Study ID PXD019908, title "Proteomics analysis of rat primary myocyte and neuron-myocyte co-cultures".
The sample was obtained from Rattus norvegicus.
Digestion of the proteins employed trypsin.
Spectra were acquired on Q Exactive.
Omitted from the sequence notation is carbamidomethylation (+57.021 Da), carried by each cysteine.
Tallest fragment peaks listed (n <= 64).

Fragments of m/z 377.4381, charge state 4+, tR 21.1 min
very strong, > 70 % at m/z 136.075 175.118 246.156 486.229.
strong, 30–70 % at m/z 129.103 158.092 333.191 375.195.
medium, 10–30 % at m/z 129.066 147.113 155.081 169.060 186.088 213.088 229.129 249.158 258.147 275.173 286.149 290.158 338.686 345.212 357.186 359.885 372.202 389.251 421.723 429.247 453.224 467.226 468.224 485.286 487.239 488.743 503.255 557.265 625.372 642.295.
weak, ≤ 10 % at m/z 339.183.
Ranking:
* REHRPPCAQEAR | 99%
Elemental formula: C60H99N25O19S
Precursor error: -2.4 ppm
Explained intensity: 46%
Bonds covered: 8 of 11
From protein: Sequestosome-1 (Sqstm1, O08623)
Taxon: Rattus norvegicus
Precursor neutral mass: 1505.723 Da
Ions assigned: 175.12 y1, 246.16 y2, 375.20 y3, 503.26 y4, 286.15 b2, 290.16 b4++, 338.69 b5++, 467.23 b7++, 158.09 y1-NH3, 229.13 y2-NH3, 357.19 y3-H2O, 486.23 y4-NH3, 557.27 y5-NH3